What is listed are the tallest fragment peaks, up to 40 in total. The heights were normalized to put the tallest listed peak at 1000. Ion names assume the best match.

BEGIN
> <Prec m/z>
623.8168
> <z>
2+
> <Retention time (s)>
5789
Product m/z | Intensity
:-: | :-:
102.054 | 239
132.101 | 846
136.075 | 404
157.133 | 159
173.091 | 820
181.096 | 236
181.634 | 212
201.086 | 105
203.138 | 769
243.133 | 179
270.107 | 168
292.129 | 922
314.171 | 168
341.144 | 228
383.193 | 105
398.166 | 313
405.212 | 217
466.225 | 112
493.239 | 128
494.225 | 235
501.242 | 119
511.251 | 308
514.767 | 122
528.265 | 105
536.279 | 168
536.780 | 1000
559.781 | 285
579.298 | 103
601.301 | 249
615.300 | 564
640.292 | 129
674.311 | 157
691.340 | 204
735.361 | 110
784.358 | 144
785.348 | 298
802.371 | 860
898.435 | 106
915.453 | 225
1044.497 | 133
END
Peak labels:
m/z 132.10: y1 +L
m/z 203.14: y2 +A
m/z 292.13: b2 +YQ
m/z 405.21: b3 +I
m/z 674.31: b6 +GPD
m/z 802.37: b7 +Q
m/z 915.45: b8 +I
m/z 1044.50: b9 +E
m/z 314.17: y3-H2O
m/z 784.36: b7-H2O
m/z 785.35: b7-NH3
m/z 898.44: b8-NH3
m/z 615.30: precursor-NH3(2+)
m/z 173.09: internal EA-CO
m/z 201.09: internal EA
m/z 243.13: internal IE
m/z 270.11: internal GPD
m/z 341.14: internal PDQ
m/z 383.19: internal IGPD
m/z 398.17: internal GPDQ
m/z 102.05: imm(E)
m/z 136.08: imm(Y)
Likeliest peptide: YQIGPDQIEAL, 99%
Calculated monoisotopic mass: 1245.6241 Da; Backbone bonds with an ion: 7 of 10; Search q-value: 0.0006; Cleavage: one end was not made by the enzyme; Order not fixed by the main ion series: Y1-Q2, G4-D6

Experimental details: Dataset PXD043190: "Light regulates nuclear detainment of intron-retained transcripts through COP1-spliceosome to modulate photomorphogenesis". The sample is from Arabidopsis thaliana. Experimental condition: genotype: DCS2 overexpression (YFP tag); treatment: immunoprecipitation bait DCS2 (YFP tag). Peptides were produced with trypsin as the protease. Spectra from Orbitrap Fusion, fragmentation method HCD.